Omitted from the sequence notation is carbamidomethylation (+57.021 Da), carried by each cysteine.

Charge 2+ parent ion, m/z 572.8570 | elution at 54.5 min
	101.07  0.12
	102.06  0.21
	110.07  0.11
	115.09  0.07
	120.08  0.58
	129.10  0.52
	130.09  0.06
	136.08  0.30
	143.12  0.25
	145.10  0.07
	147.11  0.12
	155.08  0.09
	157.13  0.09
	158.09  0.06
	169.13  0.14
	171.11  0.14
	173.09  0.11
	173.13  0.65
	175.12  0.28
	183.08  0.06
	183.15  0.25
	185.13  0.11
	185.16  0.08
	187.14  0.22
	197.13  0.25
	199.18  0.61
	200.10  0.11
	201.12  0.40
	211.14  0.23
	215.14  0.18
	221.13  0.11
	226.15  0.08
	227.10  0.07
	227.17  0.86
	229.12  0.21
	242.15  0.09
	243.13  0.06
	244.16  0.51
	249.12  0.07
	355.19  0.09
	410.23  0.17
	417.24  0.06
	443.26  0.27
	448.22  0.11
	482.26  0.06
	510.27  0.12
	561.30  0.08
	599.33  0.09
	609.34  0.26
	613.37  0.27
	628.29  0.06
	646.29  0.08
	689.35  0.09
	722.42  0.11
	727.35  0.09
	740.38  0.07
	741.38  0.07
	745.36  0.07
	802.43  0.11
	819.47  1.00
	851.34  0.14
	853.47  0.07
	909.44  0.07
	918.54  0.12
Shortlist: {"LLVPLVSTFR": "firm"}
Mods: none; Molecular formula: C55H93N13O13; Monoisotopic mass: 1143.7016 Da; Error: -1.9 ppm; Intensity explained: 35%; Backbone bonds with an ion: 6 of 9; Neutral mass: 1143.699 Da; Order not fixed by the main ion series: S7-F9
Annotation: 120.08 [imm. F], 158.09 [y1-NH3], 175.12 [y1], 199.18 [a2], 227.17 [b2], 410.23 [y7++], 510.27 [y4], 609.34 [y5], 722.42 [y6], 802.43 [y7-NH3], 819.47 [y7], 918.54 [y8]

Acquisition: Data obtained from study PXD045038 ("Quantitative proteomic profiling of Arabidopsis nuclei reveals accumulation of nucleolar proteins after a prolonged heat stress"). Sample origin: Arabidopsis thaliana. Percoll-gradient nuclei isolation from seedlings; nuclear proteins stacked in SDS-PAGE gel, in-gel trypsin digestion; nanoAcquity nanoLC coupled to Q Exactive Plus, data-dependent acquisition, label-free XIC quantification (Proline). Sample details: strain: Col-0; material: seedling nuclei; time: 15-day-old seedlings; medium: MS medium with 1% sucrose; extract: nuclear protein extract. The peptides come from proteins digested with trypsin. Spectra were acquired on Q Exactive Plus.